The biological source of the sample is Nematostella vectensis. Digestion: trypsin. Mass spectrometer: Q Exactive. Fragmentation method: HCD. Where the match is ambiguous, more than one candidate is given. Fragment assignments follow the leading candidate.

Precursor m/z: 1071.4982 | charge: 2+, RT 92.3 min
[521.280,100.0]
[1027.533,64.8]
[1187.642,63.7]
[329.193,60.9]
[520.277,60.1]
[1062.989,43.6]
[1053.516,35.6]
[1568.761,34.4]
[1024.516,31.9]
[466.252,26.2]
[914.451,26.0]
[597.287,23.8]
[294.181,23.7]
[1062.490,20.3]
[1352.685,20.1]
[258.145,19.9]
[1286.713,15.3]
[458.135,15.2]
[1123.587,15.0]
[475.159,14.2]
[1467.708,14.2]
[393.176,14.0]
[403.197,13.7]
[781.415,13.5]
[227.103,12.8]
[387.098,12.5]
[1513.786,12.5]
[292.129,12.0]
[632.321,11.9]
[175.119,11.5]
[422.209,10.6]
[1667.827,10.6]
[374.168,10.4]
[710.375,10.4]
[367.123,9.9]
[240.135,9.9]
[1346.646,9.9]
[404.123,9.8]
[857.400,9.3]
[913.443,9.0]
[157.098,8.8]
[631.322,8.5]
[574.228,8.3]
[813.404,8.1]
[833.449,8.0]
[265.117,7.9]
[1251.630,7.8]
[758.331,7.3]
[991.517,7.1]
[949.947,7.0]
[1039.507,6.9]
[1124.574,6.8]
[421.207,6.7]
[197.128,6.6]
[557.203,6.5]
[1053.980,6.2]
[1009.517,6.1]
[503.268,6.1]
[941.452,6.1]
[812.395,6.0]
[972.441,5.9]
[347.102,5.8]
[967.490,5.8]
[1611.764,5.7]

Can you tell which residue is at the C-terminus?
R = arginine.

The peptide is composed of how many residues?
It contains 19 residues.

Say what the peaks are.
175.119 (y1), 329.193 (y3), 466.252 (y4), 597.287 (y5), 710.375 (y6), 781.415 (y7), 967.490 (y8), 1024.516 (y9), 1123.587 (y10), 1251.630 (y11), 1352.685 (y12), 1467.708 (y13), 1568.761 (y14), 1667.827 (y15), 949.947 (y17^2), 404.123 (b3), 475.159 (b4), 574.228 (b5), 387.098 (b3-17), 458.135 (b4-17), 557.203 (b5-17), 1062.490 (p-18^2), 1062.989 (p-17^2), 347.102 (internal DC(cam)A)

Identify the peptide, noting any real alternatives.
QDC(cam)AVTDTQVGWALMHPGR (secure, 99%)

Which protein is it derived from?
Fe2OG dioxygenase domain-containing protein (NEMVEDRAFT_v1g234891, A7S477), residues 687 to 705.